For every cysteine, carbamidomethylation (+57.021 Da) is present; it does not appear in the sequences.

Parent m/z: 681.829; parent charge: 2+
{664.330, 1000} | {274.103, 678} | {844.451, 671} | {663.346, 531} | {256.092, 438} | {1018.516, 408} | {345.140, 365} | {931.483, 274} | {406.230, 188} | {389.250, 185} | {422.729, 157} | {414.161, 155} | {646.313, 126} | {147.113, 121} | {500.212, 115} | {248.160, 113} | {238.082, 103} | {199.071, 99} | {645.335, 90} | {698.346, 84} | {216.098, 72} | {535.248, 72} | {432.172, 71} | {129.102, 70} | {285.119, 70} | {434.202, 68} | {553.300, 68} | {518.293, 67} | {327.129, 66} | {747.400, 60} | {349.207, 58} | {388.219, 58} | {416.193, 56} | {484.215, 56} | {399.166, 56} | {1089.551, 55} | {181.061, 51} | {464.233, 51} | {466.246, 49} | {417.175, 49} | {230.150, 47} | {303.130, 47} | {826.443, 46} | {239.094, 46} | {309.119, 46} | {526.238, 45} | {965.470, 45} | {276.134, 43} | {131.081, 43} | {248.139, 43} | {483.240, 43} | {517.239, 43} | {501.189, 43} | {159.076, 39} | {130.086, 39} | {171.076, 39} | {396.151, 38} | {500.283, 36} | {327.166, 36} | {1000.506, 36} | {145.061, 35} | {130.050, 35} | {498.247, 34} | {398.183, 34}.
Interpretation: (ac)-SSGASSPTQEK(gg)K
Estimated confidence: 0.99
Molecular formula: C54H91N17O24
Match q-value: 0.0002
Protein match: Hexose carrier protein (A0A0F7SP73)
Position in protein: 2-13
Organism: Phaffia rhodozyma
Neutral mass: 1361.643 Da
Order not shown by the fragments: S2-G3, T8-Q9
Peak assignments:
- y_1-H2O, 129.102
- b_1, 130.050
- y_1-NH3, 130.086
- internal AS-CO, 131.081
- internal SG, 145.061
- y_1, 147.113
- internal AS, 159.076
- b_2-H2O, 199.071
- internal SGA, 216.098
- b_3-H2O, 256.092
- b_3, 274.103
- internal SGAS, 303.130
- b_4-H2O, 327.129
- internal PTQ, 327.166
- b_4, 345.140
- y_2, 389.250
- b_5-H2O, 414.161
- y_6++, 422.729
- b_5, 432.172
- y_7++, 466.246
- y_3-H2O, 500.283
- b_6-H2O, 501.189
- y_3, 518.293
- internal PTQEK(gg), 698.346
- y_5, 747.400
- y_6-H2O, 826.443
- y_6, 844.451
- y_7, 931.483
- y_8-H2O, 1000.506
- y_8, 1018.516
- y_9, 1089.551

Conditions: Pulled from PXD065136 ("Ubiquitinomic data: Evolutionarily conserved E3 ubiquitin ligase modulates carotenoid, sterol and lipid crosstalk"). Organism(s): Phaffia rhodozyma. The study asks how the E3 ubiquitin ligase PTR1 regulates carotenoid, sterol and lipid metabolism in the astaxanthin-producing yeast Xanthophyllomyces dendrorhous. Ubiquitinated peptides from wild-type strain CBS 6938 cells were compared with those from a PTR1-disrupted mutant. Sample conditions: strain: CBS 6938; genotype: wild type; material: cells; time: 12 h culture; extract: K-ε-GG ubiquitin remnant peptide enrichment. The digesting enzyme was trypsin. MS/MS on Q Exactive HF-X, fragmentation by HCD.